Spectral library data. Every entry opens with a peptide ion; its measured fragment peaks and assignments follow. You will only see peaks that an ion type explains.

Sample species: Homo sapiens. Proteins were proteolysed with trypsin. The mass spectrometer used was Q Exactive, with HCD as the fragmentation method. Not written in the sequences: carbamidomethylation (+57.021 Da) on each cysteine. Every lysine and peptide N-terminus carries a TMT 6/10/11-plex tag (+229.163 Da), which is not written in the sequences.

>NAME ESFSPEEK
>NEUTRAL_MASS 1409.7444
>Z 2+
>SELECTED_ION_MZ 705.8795
#ProductMz;relative abundance;annotation
230.170;1000;whole tag
331.218;127;a(1)
359.213;302;b(1)
376.275;321;y(1)
418.249;61;a(2)
446.245;190;b(2)
505.319;128;y(2)
565.319;161;a(3)
575.298;32;b(3)-H2O
593.313;208;b(3)
652.350;134;a(4)
680.345;299;b(4)
696.875;50;precursor-H2O++
731.414;459;y(4)
818.445;181;y(5)
906.442;68;b(6)
965.513;69;y(6)
1035.481;81;b(7)
1052.545;138;y(7)
$$$$
Confidence: 0.99

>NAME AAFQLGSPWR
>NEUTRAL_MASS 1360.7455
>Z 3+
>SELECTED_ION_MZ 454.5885
#ProductMz;relative abundance;annotation
120.081;417;immonium F
158.092;36;y(1)-NH3
159.092;62;immonium W
175.119;208;y(1)
229.629;50;y(3)++
230.170;188;whole tag
256.144;110;int(PW-CO)
273.212;96;a(1)
284.139;133;int(PW)
301.208;332;b(1)
344.171;88;y(2)-NH3
344.249;159;a(2)
361.198;82;y(2)
372.244;1000;b(2)
441.225;212;y(3)-NH3
458.251;183;y(3)
491.318;193;a(3)
519.313;598;b(3)
528.257;16;y(4)-NH3
545.283;104;y(4)
584.295;88;y(5)-H2O
602.305;487;y(5)
619.376;100;a(4)
647.371;282;b(4)
697.377;33;y(6)-H2O
715.388;194;y(6)
826.419;28;y(7)-NH3
$$$$
Confidence: 0.99